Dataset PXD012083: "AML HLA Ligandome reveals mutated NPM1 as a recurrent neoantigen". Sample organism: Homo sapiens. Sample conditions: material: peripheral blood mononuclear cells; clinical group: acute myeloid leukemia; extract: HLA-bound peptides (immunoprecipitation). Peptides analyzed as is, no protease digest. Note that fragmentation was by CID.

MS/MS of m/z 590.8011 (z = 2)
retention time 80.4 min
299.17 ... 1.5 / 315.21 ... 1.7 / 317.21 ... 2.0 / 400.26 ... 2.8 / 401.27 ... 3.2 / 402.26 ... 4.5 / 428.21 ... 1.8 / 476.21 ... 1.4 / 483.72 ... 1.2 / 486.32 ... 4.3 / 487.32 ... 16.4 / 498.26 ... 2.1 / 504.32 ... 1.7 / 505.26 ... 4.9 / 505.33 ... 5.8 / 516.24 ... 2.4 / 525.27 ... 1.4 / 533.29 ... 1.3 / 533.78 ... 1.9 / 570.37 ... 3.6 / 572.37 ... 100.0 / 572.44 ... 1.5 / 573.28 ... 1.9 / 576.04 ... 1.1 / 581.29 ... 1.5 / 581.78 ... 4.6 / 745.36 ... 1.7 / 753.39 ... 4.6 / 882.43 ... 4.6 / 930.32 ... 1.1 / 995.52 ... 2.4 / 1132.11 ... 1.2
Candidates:
  NALEGSTFVSR [very likely, 90%]
Formula: C50H81N15O18; Monoisotopic mass: 1179.5884 Da; Bond coverage: 4 of 10; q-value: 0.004; Order not shown by the fragments: G5-R11
Assigned peaks:
753.39,y7
882.43,y8
995.52,y9
498.26,y9(2+)
533.78,y10(2+)
299.17,b3
428.21,b4
525.27,y10-17(2+)